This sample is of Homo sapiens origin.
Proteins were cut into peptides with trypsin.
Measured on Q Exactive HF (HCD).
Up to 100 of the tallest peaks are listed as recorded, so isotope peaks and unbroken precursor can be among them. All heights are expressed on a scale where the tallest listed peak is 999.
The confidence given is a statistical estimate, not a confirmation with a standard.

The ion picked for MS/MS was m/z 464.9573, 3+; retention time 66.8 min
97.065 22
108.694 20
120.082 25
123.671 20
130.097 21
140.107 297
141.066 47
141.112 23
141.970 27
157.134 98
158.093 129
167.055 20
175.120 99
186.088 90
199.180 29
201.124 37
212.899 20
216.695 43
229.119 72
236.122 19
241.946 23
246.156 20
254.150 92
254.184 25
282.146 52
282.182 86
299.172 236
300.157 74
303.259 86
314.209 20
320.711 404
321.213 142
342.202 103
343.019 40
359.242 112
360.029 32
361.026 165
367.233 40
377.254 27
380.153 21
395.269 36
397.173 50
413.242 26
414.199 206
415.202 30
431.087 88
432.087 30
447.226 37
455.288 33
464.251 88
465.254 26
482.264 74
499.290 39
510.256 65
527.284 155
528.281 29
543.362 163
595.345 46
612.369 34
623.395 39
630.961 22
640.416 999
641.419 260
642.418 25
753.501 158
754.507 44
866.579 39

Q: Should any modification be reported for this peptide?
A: Yes. Present: propionylation on K9.

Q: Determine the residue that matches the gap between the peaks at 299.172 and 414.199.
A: The distance between the peaks is 115.027, which fits the residue mass of aspartate (D), 115.027.

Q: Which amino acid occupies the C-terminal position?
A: The residue is arginine (R).

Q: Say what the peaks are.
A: 175.120 = y1 +R, 246.156 = y2 +A, 359.242 = y3 +L, 543.362 = y4 +K(+56.03), 640.416 = y5 +P, 320.711 = y5 2+, 753.501 = y6 +L, 377.254 = y6 2+, 866.579 = y7 +L, 186.088 = b2 +NA, 299.172 = b3 +L, 414.199 = b4 +D, 527.284 = b5 +L, 623.395 = y5-NH3, 282.146 = b3-NH3, 397.173 = b4-NH3, 510.256 = b5-NH3, 158.093 = a2, 499.290 = a5, 201.124 = internal LD-CO, 229.119 = internal LD, 282.182 = internal PK(+56.03), 300.157 = internal ALD, 342.202 = internal LDL, 395.269 = internal LPK(+56.03), 413.242 = internal ALDL, 455.288 = internal LDLL, 321.213 = y5 2+ 13C, 415.202 = b4 13C, 641.419 = y5 13C, 642.418 = y5 13C2, 754.507 = y6 13C

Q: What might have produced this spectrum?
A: NALDLLLPK(+56.03)LAR 0.90